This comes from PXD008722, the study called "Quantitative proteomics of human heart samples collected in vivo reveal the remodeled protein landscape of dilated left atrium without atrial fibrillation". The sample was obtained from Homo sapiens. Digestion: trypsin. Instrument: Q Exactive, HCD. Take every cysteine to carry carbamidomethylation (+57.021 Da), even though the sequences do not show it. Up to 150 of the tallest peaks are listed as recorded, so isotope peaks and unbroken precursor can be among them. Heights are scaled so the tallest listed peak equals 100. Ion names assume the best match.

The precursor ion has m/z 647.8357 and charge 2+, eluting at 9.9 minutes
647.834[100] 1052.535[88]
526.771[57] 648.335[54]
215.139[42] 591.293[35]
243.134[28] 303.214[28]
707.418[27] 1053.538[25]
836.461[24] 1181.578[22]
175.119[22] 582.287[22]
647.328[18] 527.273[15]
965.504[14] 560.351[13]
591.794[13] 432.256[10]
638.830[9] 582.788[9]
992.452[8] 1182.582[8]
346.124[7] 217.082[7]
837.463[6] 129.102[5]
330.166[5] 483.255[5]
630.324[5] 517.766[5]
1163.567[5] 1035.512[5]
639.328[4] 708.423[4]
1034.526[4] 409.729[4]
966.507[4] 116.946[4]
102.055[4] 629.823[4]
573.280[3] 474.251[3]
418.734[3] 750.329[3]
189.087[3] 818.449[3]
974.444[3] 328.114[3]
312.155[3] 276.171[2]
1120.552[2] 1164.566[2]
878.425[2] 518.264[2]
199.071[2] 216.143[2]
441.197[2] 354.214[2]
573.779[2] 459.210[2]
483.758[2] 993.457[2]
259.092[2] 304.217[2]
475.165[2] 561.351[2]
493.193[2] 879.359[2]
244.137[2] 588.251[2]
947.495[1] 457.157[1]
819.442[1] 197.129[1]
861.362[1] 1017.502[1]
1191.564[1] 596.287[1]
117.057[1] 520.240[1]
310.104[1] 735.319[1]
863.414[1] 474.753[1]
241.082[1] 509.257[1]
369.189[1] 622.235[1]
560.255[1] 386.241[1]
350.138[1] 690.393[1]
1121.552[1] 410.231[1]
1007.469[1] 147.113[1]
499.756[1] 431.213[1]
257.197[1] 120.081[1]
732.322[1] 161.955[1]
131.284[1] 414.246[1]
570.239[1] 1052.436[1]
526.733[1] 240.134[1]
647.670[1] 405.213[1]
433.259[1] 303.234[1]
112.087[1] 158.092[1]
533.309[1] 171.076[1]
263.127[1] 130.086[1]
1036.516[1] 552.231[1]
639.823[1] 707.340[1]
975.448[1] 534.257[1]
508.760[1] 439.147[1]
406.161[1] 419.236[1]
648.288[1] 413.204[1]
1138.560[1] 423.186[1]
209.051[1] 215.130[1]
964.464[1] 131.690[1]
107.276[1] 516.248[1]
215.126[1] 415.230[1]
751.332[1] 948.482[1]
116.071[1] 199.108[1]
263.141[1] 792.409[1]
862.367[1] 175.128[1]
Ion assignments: 647.834 is prec++; 1052.535 is y(8); 526.771 is y(8)++; 648.335 is prec++ isotope; 215.139 is a(2); 591.293 is y(9)++; 243.134 is b(2); 303.214 is y(2); 707.418 is y(5); 1053.538 is y(8) isotope; 836.461 is y(6); 1181.578 is y(9); 175.119 is y(1); 582.287 is y(9)-H2O++; 527.273 is y(8)++ isotope; 965.504 is y(7); 560.351 is y(4); 591.794 is y(9)++ isotope; 432.256 is y(3); 638.830 is prec-H2O++; 582.788 is y(9)-H2O++ isotope; 992.452 is b(8); 1182.582 is y(9) isotope; 346.124 is int(ESE); 217.082 is int(ES); 837.463 is y(6) isotope; 330.166 is b(3); 483.255 is y(7)++; 517.766 is y(8)-H2O++; 1163.567 is y(9)-H2O; 1035.512 is y(8)-NH3; 639.328 is prec-H2O++ isotope; 708.423 is y(5) isotope; 1034.526 is y(8)-H2O; 409.729 is y(6)-H2O++; 966.507 is y(7) isotope; 102.055 is imm(E); 474.251 is y(7)-H2O++; 418.734 is y(6)++; 189.087 is int(ES-CO); 818.449 is y(6)-H2O; 974.444 is b(8)-H2O; 328.114 is int(ESE-H2O); 312.155 is b(3)-H2O; 276.171 is int(FK); 1120.552 is b(9); 1164.566 is y(9)-H2O isotope; 518.264 is y(8)-H2O++ isotope; 199.071 is int(ES-H2O); 216.143 is a(2) isotope; 441.197 is b(4)-H2O; 354.214 is y(5)++; 459.210 is b(4); 483.758 is y(7)++ isotope; 993.457 is b(8) isotope; 259.092 is int(EE); 304.217 is y(2) isotope; 475.165 is int(ESEE); 561.351 is y(4) isotope; 493.193 is int(SEEF); 244.137 is b(2) isotope; 588.251 is b(5); 947.495 is y(7)-H2O; 819.442 is y(6)-NH3; 735.319 is b(6); 863.414 is b(7); 474.753 is y(7)-H2O++ isotope; 241.082 is int(EE-H2O); 560.255 is a(5); 386.241 is int(KEK); 690.393 is y(5)-NH3; 1121.552 is b(9) isotope; 410.231 is y(6)-H2O++ isotope; 431.213 is a(4); 120.081 is imm(F); 414.246 is y(3)-H2O; 570.239 is b(5)-H2O; 405.213 is int(EFK); 433.259 is y(3) isotope; 112.087 is imm(R-NH3); 158.092 is y(1)-NH3; 533.309 is int(FKEK); 1036.516 is y(8)-NH3 isotope; 639.823 is prec-H2O++ 2nd isotope; 975.448 is b(8)-H2O isotope; 534.257 is int(EEFK); 406.161 is int(EEF); 419.236 is y(6)++ isotope; 964.464 is a(8); 415.230 is y(3)-NH3; 948.482 is y(7)-NH3
Candidates:
#1 IESEEFKEKR (0.99)
Monoisotopic mass: 1293.6565 Da
Mass error: +0.3 ppm
Intensity explained: 91%
Bond coverage: 9 of 9
Source protein: BolA-like protein 3 (BOLA3, Q53S33)
Protein's organism: Homo sapiens
Residues the ladder does not order: none